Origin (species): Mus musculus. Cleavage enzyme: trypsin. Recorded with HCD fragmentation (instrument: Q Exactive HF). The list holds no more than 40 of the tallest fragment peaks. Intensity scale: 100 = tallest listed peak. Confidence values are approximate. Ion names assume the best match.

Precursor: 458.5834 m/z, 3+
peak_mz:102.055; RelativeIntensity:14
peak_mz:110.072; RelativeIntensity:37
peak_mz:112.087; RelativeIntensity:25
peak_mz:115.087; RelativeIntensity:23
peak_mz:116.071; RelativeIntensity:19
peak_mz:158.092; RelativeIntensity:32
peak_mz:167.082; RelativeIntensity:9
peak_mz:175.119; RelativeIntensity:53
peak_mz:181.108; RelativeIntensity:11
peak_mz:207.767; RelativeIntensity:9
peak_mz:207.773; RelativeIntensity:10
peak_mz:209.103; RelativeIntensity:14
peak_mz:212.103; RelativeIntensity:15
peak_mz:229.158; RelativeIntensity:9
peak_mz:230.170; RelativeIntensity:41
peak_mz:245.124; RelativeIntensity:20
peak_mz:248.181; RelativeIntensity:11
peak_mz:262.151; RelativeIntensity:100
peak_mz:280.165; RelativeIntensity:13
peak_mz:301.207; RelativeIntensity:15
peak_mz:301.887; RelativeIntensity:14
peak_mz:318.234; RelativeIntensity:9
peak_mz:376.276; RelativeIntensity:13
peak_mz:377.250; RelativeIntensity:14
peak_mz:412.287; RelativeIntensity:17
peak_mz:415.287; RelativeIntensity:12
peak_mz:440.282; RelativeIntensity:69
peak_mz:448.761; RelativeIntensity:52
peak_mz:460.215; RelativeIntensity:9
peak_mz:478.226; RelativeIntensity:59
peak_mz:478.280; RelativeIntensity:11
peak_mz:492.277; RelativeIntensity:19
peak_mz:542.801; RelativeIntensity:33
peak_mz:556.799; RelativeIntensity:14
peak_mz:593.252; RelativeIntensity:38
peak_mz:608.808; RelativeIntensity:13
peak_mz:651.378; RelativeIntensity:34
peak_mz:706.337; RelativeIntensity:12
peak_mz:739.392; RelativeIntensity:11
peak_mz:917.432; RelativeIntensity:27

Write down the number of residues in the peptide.
The peptide is 10 residues long.

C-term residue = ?
R, arginine.

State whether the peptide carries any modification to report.
Yes, namely a TMT 6/10/11-plex tag on the N-terminus.

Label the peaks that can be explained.
y1 at 175.119, y2 at 262.151, y4 at 478.226, y5 at 593.252, y6 at 706.337, y8 at 917.432, b1 at 301.207, b2^2 at 229.158, b6^2 at 448.761, b7^2 at 492.277, b8^2 at 556.799, y1-NH3 at 158.092, y2-NH3 at 245.124, y4-H2O at 460.215, b2-NH3 at 440.282, b4-NH3 at 651.378, PN internal at 212.103, immonium E at 102.055, immonium R-NH3 at 112.087, whole tag at 230.170

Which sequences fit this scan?
1) (+229.16)-ARPNLDSESR, 0.99

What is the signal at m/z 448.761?
The peak at m/z 448.761 is b6^2: the first 6 residues (ARPNLD), charge 2+.